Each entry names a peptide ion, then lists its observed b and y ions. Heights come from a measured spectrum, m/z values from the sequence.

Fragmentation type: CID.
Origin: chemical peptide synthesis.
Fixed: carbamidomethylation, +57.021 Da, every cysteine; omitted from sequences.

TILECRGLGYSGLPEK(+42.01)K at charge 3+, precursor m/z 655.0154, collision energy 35
215.14 4 b2
272.16 2 y4++
317.22 2 y2
328.22 2 b3
400.73 2 y7++
457.27 1 b4
472.26 3 b8++
482.26 2 y8++
500.77 1 b9++
510.77 2 y9++
543.31 37 y4
582.30 8 b10++
617.30 5 b5
625.81 8 b11++
673.88 3 y12++
710.87 24 b13++
713.42 12 y6
753.89 7 y13++
800.45 11 y7
818.41 11 y14++
830.42 1 b7
874.95 100 y15++
908.97 4 b16++
943.50 3 b8
963.51 2 y8
1000.52 2 b9
1020.54 5 y9
1163.59 2 b10
1307.64 1 b12

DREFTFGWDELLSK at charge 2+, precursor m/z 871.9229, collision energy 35
347.23 6 y3
401.18 2 b3
427.20 1 b7++
460.31 8 y4
520.24 2 b8++
548.25 3 b4
577.75 2 b9++
589.36 21 y5
642.27 5 b10++
649.29 5 b5
698.81 2 b11++
704.38 7 y6
736.36 2 y12++
755.35 2 b12++
796.36 11 b6
798.87 3 b13++
814.41 100 y13++
853.38 8 b7
890.46 2 y7
947.48 11 y8
1039.46 15 b8
1094.55 6 y9
1154.49 37 b9
1195.60 4 y10
1283.53 24 b10
1342.67 3 y11
1396.62 21 b11
1471.71 3 y12
1509.70 25 b12
1596.73 6 b13

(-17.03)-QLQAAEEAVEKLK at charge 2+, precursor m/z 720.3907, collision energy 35
225.12 4 b2
260.20 11 y2
353.18 100 b3
388.29 16 y3
408.74 2 y7++
424.22 76 b4
473.27 3 y8++
495.26 47 b5
508.78 7 y9++
517.33 25 y4
544.30 17 y10++
590.80 5 b11++
608.33 10 y11++
616.40 20 y5
624.30 17 b6
647.34 6 b12++
664.87 5 y12++
687.44 38 y6
753.34 24 b7
816.48 46 y7
824.38 34 b8
923.45 20 b9
945.53 66 y8
1016.56 53 y9
1052.49 5 b10
1087.60 24 y10
1180.58 3 b11
1215.66 2 y11
1293.67 21 b12

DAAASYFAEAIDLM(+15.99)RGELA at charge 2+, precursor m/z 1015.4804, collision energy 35
389.20 1 y4
545.30 7 y5
579.24 4 b6
692.34 7 y6
726.31 7 b7
797.35 8 b8
805.42 9 y7
807.90 2 y14++
821.38 15 b15++
849.89 25 b16++
886.93 2 y16++
914.41 100 b17++
920.45 47 y8
922.45 4 y17++
926.39 15 b9
957.97 7 y18++
970.96 62 b18++
997.43 38 b10
1033.53 18 y9
1104.57 12 y10
1110.51 28 b11
1225.54 6 b12
1233.61 14 y11
1304.65 13 y12
1338.62 8 b13
1451.72 8 y13
1485.66 8 b14
1641.76 7 b15
1701.82 3 y15